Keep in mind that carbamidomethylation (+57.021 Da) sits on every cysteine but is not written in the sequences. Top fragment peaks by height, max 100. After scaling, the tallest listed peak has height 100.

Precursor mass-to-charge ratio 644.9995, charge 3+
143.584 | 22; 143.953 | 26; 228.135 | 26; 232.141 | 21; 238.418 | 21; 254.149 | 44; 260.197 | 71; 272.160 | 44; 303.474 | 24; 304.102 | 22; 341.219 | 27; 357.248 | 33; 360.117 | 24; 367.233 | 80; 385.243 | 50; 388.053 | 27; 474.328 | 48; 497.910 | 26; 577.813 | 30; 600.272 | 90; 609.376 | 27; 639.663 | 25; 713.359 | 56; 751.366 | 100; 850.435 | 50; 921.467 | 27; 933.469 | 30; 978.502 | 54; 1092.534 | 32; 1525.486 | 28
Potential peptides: {"QAREDIKNGAVYINGER": 0.90}
Modifications: none
Explained intensity: 35%
Cleavages seen: 7 of 16
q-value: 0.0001
Source protein: Tyrosine--tRNA ligase (tyrS, A0ABM5LZV2)
Residues: 372-388
Measured neutral mass: 1931.977 Da
Stretches of unproven order: Q1-D5, Y12-R17
Annotation: 600.272 -> b5, 713.359 -> b6, 751.366 -> y6, 850.435 -> y7, 921.467 -> y8, 978.502 -> y9, 1092.534 -> y10

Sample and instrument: organism=Bacillus atrophaeus ATCC 9372. The sample: strain: ATCC 9372; material: spores; extract: SDS-PAGE single band, trypsin digest. Peptides were produced with trypsin as the protease. Instrument: Q Exactive HF.